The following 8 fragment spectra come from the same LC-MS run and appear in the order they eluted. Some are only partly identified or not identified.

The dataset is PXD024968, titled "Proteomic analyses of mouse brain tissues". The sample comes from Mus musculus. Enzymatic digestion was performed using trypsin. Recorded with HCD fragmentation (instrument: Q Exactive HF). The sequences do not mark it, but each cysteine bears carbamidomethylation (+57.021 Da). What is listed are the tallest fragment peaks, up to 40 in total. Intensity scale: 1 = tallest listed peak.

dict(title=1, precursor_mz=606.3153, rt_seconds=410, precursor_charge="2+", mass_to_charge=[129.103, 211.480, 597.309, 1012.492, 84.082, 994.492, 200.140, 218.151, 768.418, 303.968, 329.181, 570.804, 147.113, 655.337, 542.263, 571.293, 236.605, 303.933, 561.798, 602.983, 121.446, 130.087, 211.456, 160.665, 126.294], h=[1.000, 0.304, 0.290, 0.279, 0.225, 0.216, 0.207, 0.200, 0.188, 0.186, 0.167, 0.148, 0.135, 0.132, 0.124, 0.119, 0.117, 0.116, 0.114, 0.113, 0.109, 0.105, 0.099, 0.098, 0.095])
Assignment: AKEDLAKSEAK with a sodium ion in place of a proton (+21.982 Da); the site is not settled
Estimated confidence: fairly high, 90%
Protein match: Myosin-4 (Myh4, Q5SX39)
Species: Mus musculus
Peak identities:
K-NH3 immonium 84.082
y1-H2O 129.103
y1-NH3 130.087
y1 147.113
b2 200.140
y2 218.151
b3 329.181
y10-H2O 2+ 561.798
y10 2+ 570.804
parent-H2O 2+ 597.309
y6 655.337
y7 768.418
b9 994.492
y9 1012.492

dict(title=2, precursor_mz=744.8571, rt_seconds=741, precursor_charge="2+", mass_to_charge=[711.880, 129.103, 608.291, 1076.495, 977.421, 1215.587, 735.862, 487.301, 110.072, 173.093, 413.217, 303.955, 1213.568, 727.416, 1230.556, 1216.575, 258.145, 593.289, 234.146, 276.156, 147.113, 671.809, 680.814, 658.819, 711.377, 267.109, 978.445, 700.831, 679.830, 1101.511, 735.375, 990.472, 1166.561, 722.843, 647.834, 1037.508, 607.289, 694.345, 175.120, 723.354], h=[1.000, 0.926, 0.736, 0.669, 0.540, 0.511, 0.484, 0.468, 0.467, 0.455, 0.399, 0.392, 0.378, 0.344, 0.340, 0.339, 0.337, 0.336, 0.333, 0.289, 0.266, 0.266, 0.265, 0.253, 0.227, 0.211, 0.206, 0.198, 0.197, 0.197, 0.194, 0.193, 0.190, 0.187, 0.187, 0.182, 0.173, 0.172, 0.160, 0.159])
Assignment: TATPQQAQEVHEK, carrying a sodium ion in place of a proton (+21.982 Da) at an undetermined site
Estimated confidence: fairly high, 90%
Protein match: Triosephosphate isomerase (Tpi1, P17751)
Species: Mus musculus
Peak identities:
H immonium 110.072
y1-H2O 129.103
y1 147.113
b2 173.093
y2-H2O 258.145
HE internal 267.109
y2 276.156
y3 413.217
b11 2+ 607.289
y10 2+ 608.291
y11 2+ 658.819
b12 2+ 671.809
y12 2+ 694.345
parent-H2O 2+ 735.862
b9 977.421
y8 990.472
b10 1076.495
y9-NH3 1101.511
b11 1213.568
y10 1215.587

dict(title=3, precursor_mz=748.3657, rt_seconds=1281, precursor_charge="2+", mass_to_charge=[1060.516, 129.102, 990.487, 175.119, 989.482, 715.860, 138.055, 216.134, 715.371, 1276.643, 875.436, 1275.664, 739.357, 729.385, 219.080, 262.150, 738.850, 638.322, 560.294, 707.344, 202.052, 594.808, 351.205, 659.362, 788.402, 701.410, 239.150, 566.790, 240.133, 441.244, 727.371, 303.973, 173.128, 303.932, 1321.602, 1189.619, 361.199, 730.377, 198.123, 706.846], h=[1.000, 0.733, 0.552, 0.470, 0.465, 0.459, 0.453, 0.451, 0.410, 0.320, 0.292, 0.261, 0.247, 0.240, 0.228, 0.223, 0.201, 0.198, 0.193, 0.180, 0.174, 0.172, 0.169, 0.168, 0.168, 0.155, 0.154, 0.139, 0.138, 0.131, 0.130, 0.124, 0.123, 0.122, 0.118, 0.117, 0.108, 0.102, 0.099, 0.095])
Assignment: AM[Oxidation]SKANSEVAQWR with an M+2 precursor
Estimated confidence: high, 99%
Calculated mass: 1492.7093 Da
Matched intensity: 45%
Cleavages seen: 10 of 12
Peak identities:
y1 175.119
b2 219.080
y2 361.199
b5-CH4SO 441.244
y4 560.294
y10 2+ 594.808
y11 2+ 638.322
y5 659.362
parent-NH3 2+ 738.850
parent-NH3 2+ M+1 739.357
y6 788.402
y7 875.436
y8 989.482
y8 M+1 990.487
y9 1060.516

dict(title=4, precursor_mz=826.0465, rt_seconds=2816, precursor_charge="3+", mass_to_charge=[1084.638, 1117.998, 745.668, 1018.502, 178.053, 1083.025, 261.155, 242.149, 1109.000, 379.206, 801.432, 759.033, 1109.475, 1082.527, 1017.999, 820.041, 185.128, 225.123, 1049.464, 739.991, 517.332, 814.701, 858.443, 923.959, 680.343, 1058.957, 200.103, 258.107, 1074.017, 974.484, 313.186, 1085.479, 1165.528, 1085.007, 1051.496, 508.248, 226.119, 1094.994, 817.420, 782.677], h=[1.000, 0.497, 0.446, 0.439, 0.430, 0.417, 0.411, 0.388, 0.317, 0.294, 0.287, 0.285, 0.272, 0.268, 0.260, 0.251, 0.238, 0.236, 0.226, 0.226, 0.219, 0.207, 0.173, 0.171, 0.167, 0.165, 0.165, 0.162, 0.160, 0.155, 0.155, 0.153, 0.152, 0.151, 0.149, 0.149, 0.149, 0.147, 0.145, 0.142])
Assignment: IQHELEEAEERADIAESQVNK with a calcium ion in place of two protons (+37.947 Da) (unlocalised)
Estimated confidence: very low, 20%
Alternatives: LQHELEEAEERADIAESQVNK with a calcium ion in place of two protons (+37.947 Da); the site is not settled, very low, 20%
The I/L forms fit the peaks equally well.
Peak identities under the best match:
b2-NH3 225.123
b2 242.149
y2 261.155
b3 379.206
b4 508.248
y12 2+ 680.343
y19 3+ 745.668
parent-H2O 3+ 820.041
y18 2+ 1049.464
b18 2+ 1058.957
y19-H2O 2+ 1109.000
y19-NH3 2+ 1109.475
y19 2+ 1117.998
b20 2+ 1165.528

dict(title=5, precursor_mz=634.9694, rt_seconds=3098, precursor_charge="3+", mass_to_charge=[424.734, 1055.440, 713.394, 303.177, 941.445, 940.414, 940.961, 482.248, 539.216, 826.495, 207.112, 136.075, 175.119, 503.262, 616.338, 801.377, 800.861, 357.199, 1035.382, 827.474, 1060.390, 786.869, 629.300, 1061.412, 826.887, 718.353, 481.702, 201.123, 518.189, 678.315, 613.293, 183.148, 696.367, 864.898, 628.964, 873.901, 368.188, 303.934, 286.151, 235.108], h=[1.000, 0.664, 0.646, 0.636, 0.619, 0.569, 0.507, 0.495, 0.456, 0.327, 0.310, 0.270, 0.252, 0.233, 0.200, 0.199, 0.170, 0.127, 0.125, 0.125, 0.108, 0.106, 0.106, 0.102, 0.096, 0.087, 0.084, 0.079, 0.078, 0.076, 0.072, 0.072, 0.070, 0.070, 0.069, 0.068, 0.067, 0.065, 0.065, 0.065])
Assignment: AYTGREFDDLPLAEQR with a sodium ion in place of a proton (+21.982 Da); the site is not settled
Estimated confidence: fairly high, 90%
Protein match: Sarcoplasmic/endoplasmic reticulum calcium ATPase 1 (Atp2a1, Q8R429)
Species: Mus musculus
Peak identities:
Y immonium 136.075
y1 175.119
a2 207.112
b2 235.108
y2-NH3 286.151
y2 303.177
y6 2+ 357.199
y8 2+ 482.248
y4 503.262
b9 2+ 539.216
y10 2+ 613.293
y5 616.338
parent-H2O 3+ 628.964
parent-NH3 3+ 629.300
b6 678.315
y6-NH3 696.367
y6 713.394
b14 2+ 800.861
b15 2+ 864.898
b8 940.414
b9-NH3 1060.390

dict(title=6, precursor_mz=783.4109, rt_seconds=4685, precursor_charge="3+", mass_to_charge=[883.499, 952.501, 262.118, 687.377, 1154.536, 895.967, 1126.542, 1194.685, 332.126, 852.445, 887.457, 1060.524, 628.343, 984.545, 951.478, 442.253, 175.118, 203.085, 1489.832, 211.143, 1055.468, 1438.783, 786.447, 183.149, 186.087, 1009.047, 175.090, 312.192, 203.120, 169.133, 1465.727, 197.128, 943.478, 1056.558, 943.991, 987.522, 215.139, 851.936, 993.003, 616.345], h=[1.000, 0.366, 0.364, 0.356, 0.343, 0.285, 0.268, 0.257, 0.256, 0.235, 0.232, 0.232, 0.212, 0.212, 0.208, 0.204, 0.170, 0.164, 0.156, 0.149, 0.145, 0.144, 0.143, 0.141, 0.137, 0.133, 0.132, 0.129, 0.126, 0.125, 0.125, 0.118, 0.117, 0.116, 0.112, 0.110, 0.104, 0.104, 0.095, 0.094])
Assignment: MAEILSGTETVPLTPVAQEALR + a sodium ion in place of a proton (+21.982 Da) (site open)
Estimated confidence: fairly high, 90%
Protein match: Titin (Ttn, A2ASS6)
Species: Mus musculus
Peak identities:
VP-CO internal 169.133
a2 175.090
y1 175.118
PL-CO internal 183.149
VP internal 197.128
b2 203.085
PL internal 211.143
LT internal 215.139
PLT internal 312.192
b3 332.126
y8 2+ 442.253
y5 616.345
y6 687.377
y7 786.447
y16 2+ 852.445
y8 883.499
y17-NH3 2+ 887.457
y17 2+ 895.967
y18-NH3 2+ 943.991
y18 2+ 952.501
y9 984.545
y19 2+ 1009.047
b10 1055.468
a11 1126.542
b11 1154.536
y11 1194.685
b14 1465.727

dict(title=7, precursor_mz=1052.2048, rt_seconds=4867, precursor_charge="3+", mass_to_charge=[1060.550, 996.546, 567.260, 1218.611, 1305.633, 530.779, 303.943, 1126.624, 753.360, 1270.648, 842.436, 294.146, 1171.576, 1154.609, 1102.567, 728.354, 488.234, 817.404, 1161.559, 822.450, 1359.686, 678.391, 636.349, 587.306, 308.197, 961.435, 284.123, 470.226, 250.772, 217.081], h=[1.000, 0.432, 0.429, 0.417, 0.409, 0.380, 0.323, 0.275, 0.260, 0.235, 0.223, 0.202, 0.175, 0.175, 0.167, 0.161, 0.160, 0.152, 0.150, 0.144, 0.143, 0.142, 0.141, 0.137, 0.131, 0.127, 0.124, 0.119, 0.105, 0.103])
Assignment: LADTSVETGSPIVLEATYSGTPPISVSWM[Oxidation]K with an M+2 precursor
Estimated confidence: fairly high, 90%
Calculated mass: 3151.5635 Da
Matched intensity: 68%
Cleavages seen: 12 of 29
Protein match: Titin (Ttn, A2ASS6)
Species: Mus musculus
Peak identities:
DT internal 217.081
y2 294.146
PPI internal 308.197
b5-H2O 470.226
b5 488.234
y9 2+ 530.779
y4 567.260
b6 587.306
y6 753.360
b8 817.404
b10 961.435
y9-CH4SO 996.546
y9 1060.550
b12 1171.576
y11 1218.611
b13 1270.648
y12 1305.633

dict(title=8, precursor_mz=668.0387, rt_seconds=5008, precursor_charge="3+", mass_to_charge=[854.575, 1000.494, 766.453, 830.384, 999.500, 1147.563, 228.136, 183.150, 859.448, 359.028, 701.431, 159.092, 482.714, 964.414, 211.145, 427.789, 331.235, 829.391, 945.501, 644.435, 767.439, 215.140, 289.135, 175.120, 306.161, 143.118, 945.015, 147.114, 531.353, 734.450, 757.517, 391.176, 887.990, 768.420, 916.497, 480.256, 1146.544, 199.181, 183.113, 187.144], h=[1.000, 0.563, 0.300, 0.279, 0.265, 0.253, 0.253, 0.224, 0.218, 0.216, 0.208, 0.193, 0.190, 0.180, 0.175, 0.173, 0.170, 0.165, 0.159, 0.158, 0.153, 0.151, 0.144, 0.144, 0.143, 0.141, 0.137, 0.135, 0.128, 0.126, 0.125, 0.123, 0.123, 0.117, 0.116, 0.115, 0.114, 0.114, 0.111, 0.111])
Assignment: INQDPQVM[Oxidation]LAPLISIALK, carrying a sodium ion in place of a proton (+21.982 Da) at an undetermined site
Estimated confidence: fairly high, 85%
Alternatives: INQDP[Oxidation]QVMLAPLISIALK with a sodium ion in place of a proton (+21.982 Da); the site is not settled, very low, 5%
The site of the modification is ambiguous.
Protein match: Phosphoglucomutase-1 (Pgm1, Q9D0F9)
Species: Mus musculus
Peak identities under the best match:
y1 147.114
b2 228.136
y3 331.235
y8 2+ 427.789
y5 531.353
y6 644.435
y7 757.517
y8 854.575
y16 2+ 887.990
y17 2+ 945.015
b8 964.414